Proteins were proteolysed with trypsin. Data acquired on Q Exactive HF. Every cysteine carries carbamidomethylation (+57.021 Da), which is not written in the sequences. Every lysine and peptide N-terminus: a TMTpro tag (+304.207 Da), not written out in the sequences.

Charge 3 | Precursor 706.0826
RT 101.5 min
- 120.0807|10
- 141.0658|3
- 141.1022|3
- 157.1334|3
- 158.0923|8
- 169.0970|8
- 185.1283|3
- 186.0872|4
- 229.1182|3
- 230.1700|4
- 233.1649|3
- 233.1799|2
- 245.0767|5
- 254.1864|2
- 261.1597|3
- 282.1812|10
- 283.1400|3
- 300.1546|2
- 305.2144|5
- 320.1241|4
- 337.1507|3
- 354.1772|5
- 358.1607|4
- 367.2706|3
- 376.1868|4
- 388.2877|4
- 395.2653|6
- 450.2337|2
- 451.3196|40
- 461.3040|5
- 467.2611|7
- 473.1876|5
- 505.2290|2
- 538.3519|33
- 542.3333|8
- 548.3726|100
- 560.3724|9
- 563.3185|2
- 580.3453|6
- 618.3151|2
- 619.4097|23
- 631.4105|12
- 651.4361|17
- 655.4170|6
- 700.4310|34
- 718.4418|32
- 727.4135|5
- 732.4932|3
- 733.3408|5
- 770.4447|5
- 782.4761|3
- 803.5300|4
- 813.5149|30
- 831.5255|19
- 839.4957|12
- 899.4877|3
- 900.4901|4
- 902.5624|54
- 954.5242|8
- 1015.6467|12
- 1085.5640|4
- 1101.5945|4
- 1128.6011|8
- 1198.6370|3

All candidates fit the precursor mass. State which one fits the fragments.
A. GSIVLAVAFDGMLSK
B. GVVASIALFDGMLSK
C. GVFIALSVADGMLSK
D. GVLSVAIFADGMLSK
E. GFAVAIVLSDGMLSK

Select B (GVVASIALFDGMLSK). Number of matched b and y ions: 8 for A, 14 for B, 7 for C, 8 for D and 7 for E.

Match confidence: confident
Ion assignments: 120.0807 = F immonium | 157.1334 = IA-CO internal | 185.1283 = IA internal | 233.1649 = LF-CO internal | 261.1597 = LF internal | 305.2144 = cleaved tag | 320.1241 = FDG internal | 376.1868 = LFD internal | 451.3196 = y(1)+ | 461.3040 = b(2)+ | 538.3519 = y(2)+ | 560.3724 = b(3)+ | 631.4105 = b(4)+ | 651.4361 = y(3)+ | 700.4310 = b(5)-H2O+ | 718.4418 = b(5)+ | 782.4761 = y(4)+ | 803.5300 = a(6)+ | 813.5149 = b(6)-H2O+ | 831.5255 = b(6)+ | 839.4957 = y(5)+ | 902.5624 = b(7)+ | 954.5242 = y(6)+ | 1015.6467 = b(8)+ | 1101.5945 = y(7)+